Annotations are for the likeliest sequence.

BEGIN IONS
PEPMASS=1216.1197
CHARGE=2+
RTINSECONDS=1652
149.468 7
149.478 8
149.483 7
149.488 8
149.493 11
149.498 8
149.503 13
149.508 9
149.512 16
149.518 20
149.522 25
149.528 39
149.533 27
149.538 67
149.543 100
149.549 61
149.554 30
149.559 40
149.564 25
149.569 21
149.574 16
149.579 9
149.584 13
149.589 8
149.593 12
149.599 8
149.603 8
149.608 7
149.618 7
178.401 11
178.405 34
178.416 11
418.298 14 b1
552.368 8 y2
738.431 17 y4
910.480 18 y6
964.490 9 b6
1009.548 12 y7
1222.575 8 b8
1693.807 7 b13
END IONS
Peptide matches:
#1 (+304.21)-ISQSEDEESIVGDGETK(+304.21) (fairly high, 90%)
Formula: C89[13C]14H169N21[15N]4O41; Monoisotopic mass: 2430.2259 Da; Mass error: -0.4 ppm; Intensity explained: 12%; Cleavages seen: 7 of 16; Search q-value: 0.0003; Protein: Stannin (SNN, O75324); Position in protein: 41-57; Measured neutral mass: 2430.225 Da; Order not shown by the fragments: S2-D6, S9-I10, G12-D13, G14-E15, T16-K17

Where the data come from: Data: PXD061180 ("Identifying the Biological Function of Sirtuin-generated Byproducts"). The sample under study is from Homo sapiens. Recorded for this sample: strain: HCT116; material: cell lysate; extract: soluble fraction after 48-58 °C heat gradient; multiplexed treatments: water control, O-acetyl-ADP-ribose, ADP-ribose, nicotinamide, NAD, AMP (1 mM each). Proteolysis was carried out with trypsin. Setup: Orbitrap Fusion Lumos, HCD.